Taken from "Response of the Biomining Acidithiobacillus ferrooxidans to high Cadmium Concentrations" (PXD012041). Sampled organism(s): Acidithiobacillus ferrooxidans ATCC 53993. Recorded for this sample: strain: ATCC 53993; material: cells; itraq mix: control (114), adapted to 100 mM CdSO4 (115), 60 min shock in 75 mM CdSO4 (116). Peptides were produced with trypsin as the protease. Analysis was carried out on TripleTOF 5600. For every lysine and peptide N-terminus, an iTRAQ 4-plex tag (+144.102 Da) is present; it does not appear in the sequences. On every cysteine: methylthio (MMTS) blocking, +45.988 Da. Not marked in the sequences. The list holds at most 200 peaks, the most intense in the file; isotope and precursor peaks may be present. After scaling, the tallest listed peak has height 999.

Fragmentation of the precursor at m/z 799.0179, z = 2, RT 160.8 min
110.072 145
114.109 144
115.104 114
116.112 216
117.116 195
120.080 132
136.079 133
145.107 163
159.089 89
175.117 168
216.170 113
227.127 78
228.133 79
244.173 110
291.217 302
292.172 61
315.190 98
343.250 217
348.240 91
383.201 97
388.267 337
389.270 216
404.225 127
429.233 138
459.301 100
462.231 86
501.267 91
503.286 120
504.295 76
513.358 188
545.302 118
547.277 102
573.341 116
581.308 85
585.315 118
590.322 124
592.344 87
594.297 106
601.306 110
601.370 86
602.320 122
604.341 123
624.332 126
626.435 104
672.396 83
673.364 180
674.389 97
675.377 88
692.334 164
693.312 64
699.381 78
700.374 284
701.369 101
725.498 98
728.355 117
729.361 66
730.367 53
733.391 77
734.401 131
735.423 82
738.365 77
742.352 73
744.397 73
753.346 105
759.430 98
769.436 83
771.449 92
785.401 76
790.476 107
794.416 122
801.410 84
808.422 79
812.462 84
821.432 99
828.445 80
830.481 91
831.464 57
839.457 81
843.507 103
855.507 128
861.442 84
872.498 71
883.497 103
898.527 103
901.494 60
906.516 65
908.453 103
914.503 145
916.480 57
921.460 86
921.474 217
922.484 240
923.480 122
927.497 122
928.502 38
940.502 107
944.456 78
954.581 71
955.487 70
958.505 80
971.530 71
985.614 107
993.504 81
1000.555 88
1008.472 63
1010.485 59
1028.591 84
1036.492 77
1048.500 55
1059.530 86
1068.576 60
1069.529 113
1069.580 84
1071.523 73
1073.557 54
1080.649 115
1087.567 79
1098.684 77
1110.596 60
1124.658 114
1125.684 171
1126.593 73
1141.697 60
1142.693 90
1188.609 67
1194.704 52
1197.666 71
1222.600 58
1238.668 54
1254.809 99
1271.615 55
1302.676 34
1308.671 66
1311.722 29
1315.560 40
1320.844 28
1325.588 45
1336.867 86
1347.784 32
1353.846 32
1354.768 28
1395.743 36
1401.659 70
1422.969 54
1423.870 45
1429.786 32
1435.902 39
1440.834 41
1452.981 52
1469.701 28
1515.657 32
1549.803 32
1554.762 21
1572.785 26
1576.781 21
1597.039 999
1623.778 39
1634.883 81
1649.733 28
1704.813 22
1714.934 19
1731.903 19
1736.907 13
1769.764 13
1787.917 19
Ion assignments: 175.12 = y1 +R; 1141.70 = y10; 1254.81 = y11 +L; 1353.85 = y12 +V; 343.25 = b2 +VV; 513.36 = b4 +LG; 626.44 = b5 +L; 725.50 = b6 +V; 855.51 = y7-NH3; 954.58 = y8-NH3; 1124.66 = y10-NH3; 1597.04 = p; 114.11 = reporter ion; 115.10 = reporter ion; 116.11 = reporter ion; 117.12 = reporter ion
Assignment: VVLGLVLSEIVRR
Match probability: 0.90
PTMs: only the fixed ones; Mass error: +0.3 ppm; Matched intensity: 18%; Cleavages seen: 7 of 12; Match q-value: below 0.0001; Observed mass: 1596.021 Da; Order not fixed by the main ion series: L7-R12